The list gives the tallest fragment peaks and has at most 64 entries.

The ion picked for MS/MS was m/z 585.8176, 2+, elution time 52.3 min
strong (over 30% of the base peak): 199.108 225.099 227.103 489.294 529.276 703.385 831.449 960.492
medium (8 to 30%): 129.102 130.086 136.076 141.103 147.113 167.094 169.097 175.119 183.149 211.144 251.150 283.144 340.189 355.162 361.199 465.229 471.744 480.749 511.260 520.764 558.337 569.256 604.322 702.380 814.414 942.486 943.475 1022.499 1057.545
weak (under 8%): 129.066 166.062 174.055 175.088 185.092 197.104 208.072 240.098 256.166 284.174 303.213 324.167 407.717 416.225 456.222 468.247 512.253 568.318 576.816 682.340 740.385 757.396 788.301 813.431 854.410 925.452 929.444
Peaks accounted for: {"147.113": "y1", "303.213": "y2", "489.294": "y3", "604.322": "y4", "703.385": "y5", "831.449": "y6", "416.225": "y6++", "960.492": "y7", "480.749": "y7++", "1057.545": "y8", "529.276": "y8++", "211.144": "b2", "340.189": "b3", "468.247": "b4", "682.340": "b6", "129.102": "y1-H2O", "130.086": "y1-NH3", "813.431": "y6-H2O", "814.414": "y6-NH3", "407.717": "y6-NH3++", "942.486": "y7-H2O", "471.744": "y7-H2O++", "520.764": "y8-NH3++", "183.149": "a2", "576.816": "precursor-H2O++", "199.108": "int. PE-CO", "227.103": "int. PE", "355.162": "int. PEQ", "569.256": "int. PEQVD"}
What it could be:
- LPEQVDWRK (prob. 99%)
Modifications: none | Calculated mass: 1169.6193 Da | Share of listed intensity explained: 68% | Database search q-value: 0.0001 | Order not shown by the fragments: none

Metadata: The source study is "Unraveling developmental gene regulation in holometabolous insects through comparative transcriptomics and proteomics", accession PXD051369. Sampled organism(s): Bombyx mori. Sample details: material: whole animal; time: egg, freshly laid (white); stage: egg. Digestion was done with trypsin. Acquisition: HCD on Orbitrap Exploris 480.